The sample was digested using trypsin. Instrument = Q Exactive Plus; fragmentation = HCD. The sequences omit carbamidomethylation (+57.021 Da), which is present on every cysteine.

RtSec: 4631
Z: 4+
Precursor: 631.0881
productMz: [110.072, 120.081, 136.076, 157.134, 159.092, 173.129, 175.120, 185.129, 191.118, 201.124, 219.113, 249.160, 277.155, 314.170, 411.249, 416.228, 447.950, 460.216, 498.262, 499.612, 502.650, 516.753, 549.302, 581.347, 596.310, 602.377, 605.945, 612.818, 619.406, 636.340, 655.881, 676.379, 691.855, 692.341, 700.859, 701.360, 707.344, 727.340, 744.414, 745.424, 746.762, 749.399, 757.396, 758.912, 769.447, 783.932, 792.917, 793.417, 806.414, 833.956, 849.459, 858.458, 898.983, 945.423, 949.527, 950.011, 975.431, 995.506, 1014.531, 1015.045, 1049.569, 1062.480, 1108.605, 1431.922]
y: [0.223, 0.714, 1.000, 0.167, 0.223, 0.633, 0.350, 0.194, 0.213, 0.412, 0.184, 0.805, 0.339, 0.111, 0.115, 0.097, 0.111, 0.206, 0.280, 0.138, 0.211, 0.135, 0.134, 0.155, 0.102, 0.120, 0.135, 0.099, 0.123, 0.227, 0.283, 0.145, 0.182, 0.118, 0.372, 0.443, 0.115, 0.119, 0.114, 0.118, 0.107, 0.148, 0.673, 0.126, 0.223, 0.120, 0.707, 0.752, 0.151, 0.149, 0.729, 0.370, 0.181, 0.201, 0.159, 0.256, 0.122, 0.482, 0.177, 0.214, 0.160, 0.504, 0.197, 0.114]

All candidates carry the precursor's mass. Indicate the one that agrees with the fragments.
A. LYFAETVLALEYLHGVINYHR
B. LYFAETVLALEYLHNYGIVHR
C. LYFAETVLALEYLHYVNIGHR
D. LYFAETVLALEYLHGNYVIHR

Result: B, LYFAETVLALEYLHNYGIVHR. Ion matches (b and y): 14 for A, 17 for B, 14 for C and 14 for D.

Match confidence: 99%
Matched peaks: immonium Y = 136.076, a2 = 249.160, y13^2 13C = 793.417, y14^2 = 849.459, immonium F = 120.081, y13^2 = 792.917, y12^2 = 757.396, internal-TV-CO = 173.129, y8 = 995.506, y11^2 13C = 701.360, internal-TV = 201.124, y11^2 = 700.859, y7 = 858.458, y1 = 175.120, b2 = 277.155, y8^2 = 498.262, y10^2 = 636.340, immonium H = 110.072, internal-FA-CO = 191.118, y9 = 1108.605, internal-LA = 185.129, internal-FA = 219.113, y11-H2O^2 = 691.855, y15^2 = 898.983, internal-LA-CO = 157.134, y18^2 = 1049.569, y16^2 = 949.527, y5 = 581.347, b7-H2O = 806.414, y11-NH3^2 = 692.341, y3 = 411.249, b6-H2O = 707.344, y6 = 744.414, internal-ALE = 314.170